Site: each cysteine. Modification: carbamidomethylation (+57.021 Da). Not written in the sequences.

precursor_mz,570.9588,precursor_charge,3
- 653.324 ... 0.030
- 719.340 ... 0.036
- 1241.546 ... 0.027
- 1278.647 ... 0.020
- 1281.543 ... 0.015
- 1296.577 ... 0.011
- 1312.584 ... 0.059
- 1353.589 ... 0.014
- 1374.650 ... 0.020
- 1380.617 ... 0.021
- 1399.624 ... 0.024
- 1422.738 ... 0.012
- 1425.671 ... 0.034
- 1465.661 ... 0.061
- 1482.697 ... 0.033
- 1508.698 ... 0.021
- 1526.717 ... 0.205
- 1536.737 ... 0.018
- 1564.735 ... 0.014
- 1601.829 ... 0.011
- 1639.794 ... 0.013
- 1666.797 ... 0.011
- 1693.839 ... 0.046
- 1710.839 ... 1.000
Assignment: AITIAGVPQSVTECVK plus a potassium ion in place of a proton (+37.956 Da), site not determined, probability 0.40
Assignments:
ion	m/z
y11	1241.546
y12	1312.584
y13	1425.671
y14	1526.717
y15	1639.794
b14	1465.661
b15	1564.735
y14-H2O	1508.698
a15	1536.737
precursor	1710.839

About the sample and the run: The sample material stems from Homo sapiens. The study asks how hypoxia promotes glycolysis beyond HIF-1-driven transcription of glycolytic enzymes. Rate-limiting glycolytic enzymes were immunoprecipitated from Caco-2 intestinal epithelial cells kept in normoxia or hypoxia (1% O2), and their interactomes were analysed by mass spectrometry. Conditions of this sample: strain: Caco-2; material: cells. Protease: trypsin. Acquisition was done on Q Exactive. Fragment m/z values are singly charged equivalents where a charge could be assigned, and as recorded otherwise.